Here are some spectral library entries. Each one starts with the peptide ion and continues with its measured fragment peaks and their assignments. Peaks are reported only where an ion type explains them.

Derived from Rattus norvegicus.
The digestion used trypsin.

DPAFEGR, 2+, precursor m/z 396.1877
```
120.0811/730 "imm(F)"
175.1190/492 "y1"
185.0927/678 "a2"
213.0874/301 "b2"
232.1407/1000 "y2"
361.1827/422 "y3"
508.2503/561 "y4"
579.2887/943 "y5"
```
Estimated confidence: 99%

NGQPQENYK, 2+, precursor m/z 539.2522
```
101.0714/1000 "imm(Q)"
129.1023/462 "y1-H2O"
130.0861/192 "y1-NH3"
136.0756/253 "imm(Y)"
144.0768/197 "a2"
147.1127/353 "y1"
155.0450/226 "b2-NH3"
172.0716/778 "b2"
226.1186/474 "int QP"
283.1038/541 "b3-NH3"
300.1301/358 "b3"
310.1758/176 "y2"
355.1613/310 "int PQE"
389.6897/229 "y6^2"
424.2184/283 "y3"
469.2028/277 "int PQEN"
553.2624/341 "y4"
632.2663/215 "int PQENY"
681.3181/225 "y5"
778.3735/980 "y6"
```
Estimated confidence: 99%

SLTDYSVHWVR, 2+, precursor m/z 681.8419
```
110.0717/357 "imm(H)"
136.0758/356 "imm(Y)"
158.0925/57 "y1-NH3"
159.0917/63 "imm(W)"
173.1286/1000 "a2"
175.1190/295 "y1"
187.1441/41 "int LT-CO"
199.0715/42 "int TD-H2O"
201.1234/318 "b2"
215.1392/47 "int LT"
217.0818/105 "int TD"
251.1025/40 "int YS"
274.1872/82 "y2"
324.1453/52 "int HW"
423.2142/39 "int VHW"
460.2663/125 "y3"
473.7480/41 "y7^2"
580.3020/42 "y4-NH3"
597.3259/252 "y4"
696.3919/60 "y5"
783.4252/169 "y6"
946.4886/242 "y7"
1061.5165/140 "y8"
1162.5599/181 "y9"
```
Estimated confidence: 99%

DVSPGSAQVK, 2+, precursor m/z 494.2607
```
101.0713/48 "imm(Q)"
127.0867/97 "int PG-CO"
129.1024/277 "y1-H2O"
130.0863/119 "y1-NH3"
147.1128/125 "y1"
155.0814/80 "int PG"
157.0972/141 "int SP-CO"
185.0921/48 "int SP"
187.1077/1000 "a2"
200.1031/58 "int AQ"
215.1027/289 "b2"
224.1031/42 "int SPG-H2O"
242.1135/56 "int SPG"
246.1810/61 "y2"
258.1451/40 "y5-NH3^2"
284.1230/32 "b3-H2O"
287.1344/36 "int SAQ"
302.1341/60 "b3"
313.1502/47 "int PGSA"
343.6950/298 "y7^2"
356.2290/41 "y3-H2O"
357.2130/39 "y3-NH3"
441.2086/104 "int PGSAQ"
445.2771/35 "y4"
532.3102/73 "y5"
540.2776/66 "int PGSAQV"
589.3304/248 "y6"
686.3825/186 "y7"
773.4136/97 "y8"
```
Estimated confidence: 99%

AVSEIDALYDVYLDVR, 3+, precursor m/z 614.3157
```
102.0554/22 "imm(E)"
136.0757/954 "imm(Y)"
143.1179/381 "a2"
157.1335/31 "int AL-CO"
158.0922/49 "y1-NH3"
159.0763/24 "int DA-CO"
171.1127/160 "b2"
175.1189/237 "y1"
185.1284/32 "int AL"
187.0713/52 "int DA"
187.1076/126 "int VS"
189.0870/81 "int SE-CO"
199.0716/21 "int SE-H2O"
201.1228/29 "int ID-CO"
215.1025/44 "int DV"
217.0818/157 "int SE"
229.1181/68 "int ID"
235.1444/37 "int VY-CO"
240.1343/26 "b3-H2O"
249.1596/67 "int LY-CO"
251.1023/25 "int YD-CO"
257.1604/76 "y2-NH3"
258.1445/29 "b3"
263.1383/24 "int VY"
274.1871/1000 "y2"
277.1541/32 "int LY"
279.0974/113 "int YD"
300.1552/126 "int IDA"
312.1553/31 "int SEI-H2O"
330.1658/46 "int SEI"
369.1764/57 "b4-H2O"
372.1871/25 "y3-NH3"
378.1657/44 "int YDV"
387.1876/31 "b4"
389.2133/113 "y3"
392.1811/67 "int LYD"
445.1924/38 "int SEID"
502.2982/121 "y4"
665.3613/295 "y5"
668.3239/24 "b7-H2O"
686.3347/39 "b7"
764.4302/157 "y6"
879.4558/172 "y7"
1042.5208/101 "y8"
1155.5984/25 "y9"
```
Estimated confidence: 99%